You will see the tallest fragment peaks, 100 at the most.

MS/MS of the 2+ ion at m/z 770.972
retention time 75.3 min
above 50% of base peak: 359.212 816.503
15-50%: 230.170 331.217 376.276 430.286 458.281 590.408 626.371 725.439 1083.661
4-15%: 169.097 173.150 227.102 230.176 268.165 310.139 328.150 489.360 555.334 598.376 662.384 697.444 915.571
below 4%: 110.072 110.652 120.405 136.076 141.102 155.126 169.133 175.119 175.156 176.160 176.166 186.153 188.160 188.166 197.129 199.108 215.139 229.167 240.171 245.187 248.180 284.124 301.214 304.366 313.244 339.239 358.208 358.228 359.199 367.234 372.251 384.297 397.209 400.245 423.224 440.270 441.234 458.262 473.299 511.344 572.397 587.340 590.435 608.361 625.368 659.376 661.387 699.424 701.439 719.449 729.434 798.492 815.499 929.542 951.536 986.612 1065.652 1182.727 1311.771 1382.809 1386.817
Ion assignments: {"y(1)": 376.276, "y(2)": 489.360, "y(3)": 590.408, "y(4)": 719.449, "y(5)": 816.503, "y(6)": 915.571, "y(7)": 986.612, "y(8)": 1083.661, "y(9)": 1182.727, "b(1)": 359.212, "b(2)": 458.281, "b(3)": 555.334, "b(4)": 626.371, "b(5)": 725.439, "b(7)": 951.536, "y(3)-H2O": 572.397, "y(4)-H2O": 701.439, "y(5)-H2O": 798.492, "y(5)-NH3 2+": 400.245, "y(8)-H2O": 1065.652, "b(2)-H2O": 440.270, "b(4)-H2O": 608.361, "a(1)": 331.217, "a(2)": 430.286, "a(4)": 598.376, "a(5)": 697.444, "internal PA-CO": 141.102, "internal PA": 169.097, "internal VP-CO": 169.133, "internal VP": 197.129, "internal PE-CO": 199.108, "internal TL": 215.139, "internal PE": 227.102, "internal VPA": 268.165, "internal PET-H2O": 310.139, "internal PET": 328.150, "internal VPAV": 367.234, "internal AVPE": 397.209, "internal PETL": 441.234, "whole tag": 230.170}
Putative IDs:
1. (+229.16)-EVPAVPETLK(+229.16) 99%
Modifications: a TMT 6/10/11-plex tag on the N-terminus and a TMT 6/10/11-plex tag on K10; Elemental formula: C65[13C]8H123N13[15N]2O20; Intensity explained: 86%; Bond coverage: 9 of 9; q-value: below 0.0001; Organism: Homo sapiens; Precursor neutral mass: 1539.929 Da

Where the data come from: Sampled organism(s): Homo sapiens. The protease here was trypsin. MS2 spectra: HCD, acquired on Q Exactive HF.